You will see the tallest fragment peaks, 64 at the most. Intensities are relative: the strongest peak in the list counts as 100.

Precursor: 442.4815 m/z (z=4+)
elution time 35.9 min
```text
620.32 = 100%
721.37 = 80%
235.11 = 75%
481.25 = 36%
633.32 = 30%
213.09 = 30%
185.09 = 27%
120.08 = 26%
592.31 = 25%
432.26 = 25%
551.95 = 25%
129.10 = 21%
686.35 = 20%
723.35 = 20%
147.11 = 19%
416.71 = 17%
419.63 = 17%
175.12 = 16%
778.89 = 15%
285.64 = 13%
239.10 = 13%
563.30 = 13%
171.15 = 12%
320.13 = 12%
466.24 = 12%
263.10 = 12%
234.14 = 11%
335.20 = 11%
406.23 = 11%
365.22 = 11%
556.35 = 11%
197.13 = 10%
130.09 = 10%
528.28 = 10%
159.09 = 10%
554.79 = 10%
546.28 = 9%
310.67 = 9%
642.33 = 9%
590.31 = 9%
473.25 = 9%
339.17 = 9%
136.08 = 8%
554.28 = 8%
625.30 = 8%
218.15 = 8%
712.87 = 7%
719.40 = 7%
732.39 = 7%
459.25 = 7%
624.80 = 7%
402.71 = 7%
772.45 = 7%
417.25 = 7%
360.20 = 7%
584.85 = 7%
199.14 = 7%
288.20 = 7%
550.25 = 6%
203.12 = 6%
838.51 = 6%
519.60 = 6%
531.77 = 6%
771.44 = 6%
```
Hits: {"LPDPQRTHVMWATSK": 0.99}
Error: +2.0 ppm; Matched intensity: 32%; Bond coverage: 10 of 14; Species: Homo sapiens; Neutral mass: 1765.897 Da
Peak identities:
```text
620.32 = 100% <n/a>
721.37 = 80% <y12²⁺>
235.11 = 75% <n/a>
481.25 = 36% <y12³⁺>
633.32 = 30% <n/a>
213.09 = 30% <n/a>
185.09 = 27% <n/a>
120.08 = 26% <n/a>
592.31 = 25% <y5>
432.26 = 25% <n/a>
551.95 = 25% <y14³⁺>
129.10 = 21% <y1-H2O>
686.35 = 20% <n/a>
723.35 = 20% <y6>
147.11 = 19% <y1>
416.71 = 17% <n/a>
419.63 = 17% <n/a>
175.12 = 16% <n/a>
778.89 = 15% <y13²⁺>
285.64 = 13% <n/a>
239.10 = 13% <n/a>
563.30 = 13% <n/a>
171.15 = 12% <n/a>
320.13 = 12% <n/a>
466.24 = 12% <n/a>
263.10 = 12% <n/a>
234.14 = 11% <y2>
335.20 = 11% <y3>
406.23 = 11% <y4>
365.22 = 11% <n/a>
556.35 = 11% <n/a>
197.13 = 10% <n/a>
130.09 = 10% <y1-NH3>
528.28 = 10% <n/a>
159.09 = 10% <y3-H2O²⁺>
554.79 = 10% <n/a>
546.28 = 9% <n/a>
310.67 = 9% <n/a>
642.33 = 9% <n/a>
590.31 = 9% <n/a>
473.25 = 9% <b8²⁺>
339.17 = 9% <n/a>
136.08 = 8% <n/a>
554.28 = 8% <n/a>
625.30 = 8% <n/a>
218.15 = 8% <n/a>
712.87 = 7% <y12-NH3²⁺>
719.40 = 7% <int. PQRTHV>
732.39 = 7% <n/a>
459.25 = 7% <n/a>
624.80 = 7% <n/a>
402.71 = 7% <y7-H2O²⁺>
772.45 = 7% <n/a>
417.25 = 7% <n/a>
360.20 = 7% <n/a>
584.85 = 7% <n/a>
199.14 = 7% <n/a>
288.20 = 7% <n/a>
550.25 = 6% <n/a>
203.12 = 6% <n/a>
838.51 = 6% <n/a>
519.60 = 6% <y13³⁺>
531.77 = 6% <n/a>
771.44 = 6% <n/a>
```

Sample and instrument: The sample analysed here came from Homo sapiens. Digestion: trypsin. Precursor fragmentation: HCD.